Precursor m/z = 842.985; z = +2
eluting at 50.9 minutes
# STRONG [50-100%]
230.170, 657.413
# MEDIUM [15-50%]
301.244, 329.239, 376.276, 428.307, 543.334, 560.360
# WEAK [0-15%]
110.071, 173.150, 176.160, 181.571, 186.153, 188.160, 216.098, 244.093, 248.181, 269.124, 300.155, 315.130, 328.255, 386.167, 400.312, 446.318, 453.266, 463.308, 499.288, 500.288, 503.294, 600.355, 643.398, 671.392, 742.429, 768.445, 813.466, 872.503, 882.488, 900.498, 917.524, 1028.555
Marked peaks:
376.276  y_1
463.308  y_2
560.360  y_3
657.413  y_4
872.503  y_6
329.239  b_1
428.307  b_2
543.334  b_3
600.355  b_4
671.392  b_5
742.429  b_6
813.466  b_7
900.498  b_8
1028.555  b_9
768.445  y_5-17
882.488  b_8-18
301.244  a_1
400.312  a_2
643.398  a_5
216.098  internal SQ
244.093  internal N[+0.9840]GA
315.130  internal N[+0.9840]GAA
230.170  intact tag
Best candidate: [+229.1629]-VVN[+0.9840]GAAASQPPSK[+229.1629], 99%
Modified residues: a TMT 6/10/11-plex tag on the N-terminus, deamidation on N3 and a TMT 6/10/11-plex tag on K13
Calculated mass: 1683.9561 Da
Intensity explained: 84%
Species: Mus musculus
Observed mass: 1683.955 Da
Order taken from the database: none

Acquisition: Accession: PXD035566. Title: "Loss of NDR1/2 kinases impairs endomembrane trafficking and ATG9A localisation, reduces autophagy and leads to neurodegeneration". Organism(s): Mus musculus. Sample details: strain: C57BL/6J background; material: hippocampus; time: postnatal day 20; extract: total proteome (phospho-enrichment flow-through), high-pH reversed-phase fraction; tmt mix: 5 control and 5 Ndr1/2 double knockout hippocampi; fraction: high-pH fraction 4. The sample was digested using trypsin. Instrument: Orbitrap Eclipse, HCD.